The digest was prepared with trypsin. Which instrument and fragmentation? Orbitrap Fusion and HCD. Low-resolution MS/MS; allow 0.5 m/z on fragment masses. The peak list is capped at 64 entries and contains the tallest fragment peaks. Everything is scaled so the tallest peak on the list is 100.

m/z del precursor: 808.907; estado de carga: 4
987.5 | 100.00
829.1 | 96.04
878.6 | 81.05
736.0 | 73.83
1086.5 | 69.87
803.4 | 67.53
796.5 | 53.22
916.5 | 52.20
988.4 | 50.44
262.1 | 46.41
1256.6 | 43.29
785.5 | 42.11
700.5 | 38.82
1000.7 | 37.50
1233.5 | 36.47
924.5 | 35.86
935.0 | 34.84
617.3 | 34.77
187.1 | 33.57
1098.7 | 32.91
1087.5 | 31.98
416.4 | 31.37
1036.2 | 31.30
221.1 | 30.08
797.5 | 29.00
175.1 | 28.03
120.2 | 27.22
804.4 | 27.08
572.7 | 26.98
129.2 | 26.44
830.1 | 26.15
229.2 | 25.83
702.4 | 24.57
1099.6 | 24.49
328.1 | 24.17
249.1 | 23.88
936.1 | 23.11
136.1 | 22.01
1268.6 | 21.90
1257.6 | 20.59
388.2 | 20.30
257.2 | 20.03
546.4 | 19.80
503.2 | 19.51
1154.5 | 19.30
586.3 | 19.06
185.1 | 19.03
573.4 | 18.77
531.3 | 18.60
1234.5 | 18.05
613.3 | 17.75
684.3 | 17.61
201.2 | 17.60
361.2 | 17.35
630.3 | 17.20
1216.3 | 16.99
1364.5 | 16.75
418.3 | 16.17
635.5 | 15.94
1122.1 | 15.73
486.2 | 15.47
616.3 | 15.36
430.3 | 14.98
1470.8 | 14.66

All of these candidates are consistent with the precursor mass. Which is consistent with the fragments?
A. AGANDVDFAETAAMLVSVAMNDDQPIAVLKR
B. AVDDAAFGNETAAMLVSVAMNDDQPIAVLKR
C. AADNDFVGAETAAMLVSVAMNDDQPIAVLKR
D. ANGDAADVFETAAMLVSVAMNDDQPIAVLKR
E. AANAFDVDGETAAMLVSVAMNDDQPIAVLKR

AANAFDVDGETAAMLVSVAMNDDQPIAVLKR (E).

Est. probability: 0.99
Peak annotations: 829.1 -> y15²⁺ | 878.6 -> y16²⁺ | 736.0 -> y13²⁺ | 796.5 -> y7 | 785.5 -> y14²⁺ or y22-H2O³⁺ | 700.5 -> y12²⁺ | 1000.7 -> y18²⁺ | 1233.5 -> b13 | 924.5 -> y8 | 935.0 -> y17²⁺ | 416.4 -> y3 | 1036.2 -> y19²⁺ | 797.5 -> y7 13C | 175.1 -> y1 | 120.2 -> imm(F) | 129.2 -> b3²⁺ | 229.2 -> a3 | 328.1 -> b4 | 1268.6 -> y11 | 257.2 -> b3 | 546.4 -> b11²⁺ | 1154.5 -> y10 | 586.3 -> y5 | 1234.5 -> b13 13C | 1364.5 -> b14 | 1122.1 -> y21²⁺ | 1470.8 -> y13